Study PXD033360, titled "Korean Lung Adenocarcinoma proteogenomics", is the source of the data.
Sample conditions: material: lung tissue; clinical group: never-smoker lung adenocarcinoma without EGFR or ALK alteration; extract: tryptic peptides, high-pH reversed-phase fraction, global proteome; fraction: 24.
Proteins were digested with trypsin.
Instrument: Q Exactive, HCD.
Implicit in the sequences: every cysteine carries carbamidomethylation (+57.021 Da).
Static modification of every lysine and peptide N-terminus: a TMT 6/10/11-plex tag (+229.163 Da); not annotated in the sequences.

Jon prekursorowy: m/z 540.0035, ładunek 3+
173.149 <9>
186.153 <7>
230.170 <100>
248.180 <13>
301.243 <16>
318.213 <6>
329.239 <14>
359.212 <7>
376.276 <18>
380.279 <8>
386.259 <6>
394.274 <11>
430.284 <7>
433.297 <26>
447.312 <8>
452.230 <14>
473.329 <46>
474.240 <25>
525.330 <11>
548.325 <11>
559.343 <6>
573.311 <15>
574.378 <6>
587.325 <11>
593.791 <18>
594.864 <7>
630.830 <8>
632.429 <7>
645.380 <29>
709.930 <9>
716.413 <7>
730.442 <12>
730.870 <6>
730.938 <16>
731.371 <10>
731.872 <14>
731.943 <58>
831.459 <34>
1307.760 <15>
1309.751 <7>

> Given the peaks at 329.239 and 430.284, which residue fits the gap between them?
Taking the difference yields 101.045, in agreement with threonine (T), residue mass 101.048.

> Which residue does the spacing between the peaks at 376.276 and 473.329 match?
A gap of 97.053 fits proline (P), residue mass 97.053.

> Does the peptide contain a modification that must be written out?
No, there is none to report.

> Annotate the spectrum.
* 376.276 = y1 +K
* 473.329 = y2 +P
* 574.378 = y3 +T
* 831.459 = y5 +PC
* 594.864 = y6 2+ +K
* 645.380 = y7 2+ +T
* 329.239 = b1 +V
* 430.284 = b2 +T
* 394.274 = b3 2+ +K
* 301.243 = a1
* 230.170 = intact tag

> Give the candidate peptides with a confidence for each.
VTKPCTPK
Conf.: 0.99